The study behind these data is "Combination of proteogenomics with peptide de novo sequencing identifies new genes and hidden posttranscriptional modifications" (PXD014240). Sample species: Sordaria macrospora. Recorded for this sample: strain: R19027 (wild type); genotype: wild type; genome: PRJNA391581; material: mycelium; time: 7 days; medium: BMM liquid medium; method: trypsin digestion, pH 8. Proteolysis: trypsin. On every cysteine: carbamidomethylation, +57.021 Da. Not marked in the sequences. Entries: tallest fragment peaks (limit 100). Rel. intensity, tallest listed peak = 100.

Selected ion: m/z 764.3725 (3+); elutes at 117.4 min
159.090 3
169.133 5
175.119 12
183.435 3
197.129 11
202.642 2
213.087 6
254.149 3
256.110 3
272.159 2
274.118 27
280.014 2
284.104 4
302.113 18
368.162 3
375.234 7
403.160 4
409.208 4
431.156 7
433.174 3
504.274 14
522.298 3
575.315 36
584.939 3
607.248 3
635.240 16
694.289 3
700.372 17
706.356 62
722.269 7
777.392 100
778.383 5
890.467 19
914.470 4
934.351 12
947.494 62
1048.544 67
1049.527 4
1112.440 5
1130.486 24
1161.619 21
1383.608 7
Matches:
#1 N[Deamidated]WEGFSPDPVLTGIAMAETVR (prob. 0.98)
Modified residues: deamidation on N1
Molecular formula: C102H155N25O33S
Mass error: +0.7 ppm
Share of listed intensity explained: 91%
Bond coverage: 15 of 20
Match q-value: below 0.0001
Protein match: Beta-glucosidase cel3A (SMACR_04515, A0A8S8ZR20)
Location: 171-191
Order not shown by the fragments: N1-W2, G4-F5, P7-D8, P9-V10, T19-V20
Labelled peaks:
ion	m/z
y1	175.119
y3	375.234
y4	504.274
y5	575.315
y6	706.356
y7	777.392
y8	890.467
y9	947.494
y10	1048.544
y11	1161.619
b2	302.113
b3	431.156
b5	635.240
b6	722.269
b8	934.351
b10	1130.486
b2-H2O	284.104
b13-H2O	1383.608
a2	274.118
a3	403.160
a5	607.248
PV-CO internal	169.133
PV internal	197.129
PD internal	213.087
LTG-H2O internal	254.149
LTG internal	272.159
PDPV internal	409.208
MAET internal	433.174
immonium W	159.090